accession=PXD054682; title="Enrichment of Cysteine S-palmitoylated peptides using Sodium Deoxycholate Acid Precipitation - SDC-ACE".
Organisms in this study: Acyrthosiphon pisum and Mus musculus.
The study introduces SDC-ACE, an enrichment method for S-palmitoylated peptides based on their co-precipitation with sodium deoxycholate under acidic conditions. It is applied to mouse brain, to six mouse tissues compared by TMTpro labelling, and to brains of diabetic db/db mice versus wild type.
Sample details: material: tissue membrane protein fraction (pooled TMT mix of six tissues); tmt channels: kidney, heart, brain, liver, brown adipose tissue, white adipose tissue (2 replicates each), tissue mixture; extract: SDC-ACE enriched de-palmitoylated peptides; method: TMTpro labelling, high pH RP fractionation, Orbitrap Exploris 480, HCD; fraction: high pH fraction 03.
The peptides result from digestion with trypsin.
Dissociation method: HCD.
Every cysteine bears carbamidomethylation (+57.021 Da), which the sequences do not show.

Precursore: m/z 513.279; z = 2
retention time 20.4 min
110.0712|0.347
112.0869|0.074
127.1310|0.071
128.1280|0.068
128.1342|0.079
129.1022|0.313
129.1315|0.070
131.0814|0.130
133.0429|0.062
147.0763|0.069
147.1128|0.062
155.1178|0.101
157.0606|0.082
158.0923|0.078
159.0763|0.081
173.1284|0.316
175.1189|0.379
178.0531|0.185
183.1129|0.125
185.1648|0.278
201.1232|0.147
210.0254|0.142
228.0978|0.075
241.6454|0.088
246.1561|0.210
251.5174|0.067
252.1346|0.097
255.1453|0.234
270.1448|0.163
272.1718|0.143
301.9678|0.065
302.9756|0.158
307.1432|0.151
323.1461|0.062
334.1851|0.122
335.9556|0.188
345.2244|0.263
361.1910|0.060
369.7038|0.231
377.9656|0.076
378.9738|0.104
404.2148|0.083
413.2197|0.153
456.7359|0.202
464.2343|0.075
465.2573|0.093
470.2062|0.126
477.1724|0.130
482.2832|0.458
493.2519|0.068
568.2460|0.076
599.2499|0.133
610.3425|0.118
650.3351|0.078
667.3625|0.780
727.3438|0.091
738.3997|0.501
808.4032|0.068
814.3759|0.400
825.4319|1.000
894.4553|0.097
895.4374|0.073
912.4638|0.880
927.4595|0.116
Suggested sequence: LSSAGQHVAR
Certainty: almost certain
PTMs: none; Formula: C42H72N16O14; Calculated mass: 1024.5414 Da; Bond coverage: 9 of 9; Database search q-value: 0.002; Source protein: Basement membrane-specific heparan sulfate proteoglycan core protein (Hspg2, Q05793); Protein positions: 1935-1944; Organism: Mus musculus; Measured neutral mass: 1024.543 Da
Matched peaks: 110.07 [H immonium], 112.09 [R-NH3 immonium], 131.08 [int SA-CO], 158.09 [y1-NH3], 159.08 [int SA], 173.13 [a2], 175.12 [y1], 183.11 [b2-H2O], 201.12 [b2], 246.16 [y2], 270.14 [b3-H2O], 323.15 [int GQH], 334.19 [y6²⁺], 345.22 [y3], 361.19 [y7-NH3²⁺], 369.70 [y7²⁺], 404.21 [y8-H2O²⁺], 413.22 [y8²⁺], 456.74 [y9²⁺], 465.26 [y4-NH3], 482.28 [y4], 610.34 [y5], 650.34 [y6-NH3], 667.36 [y6], 738.40 [y7], 808.40 [y8-NH3], 825.43 [y8], 894.46 [y9-H2O], 895.44 [y9-NH3], 912.46 [y9]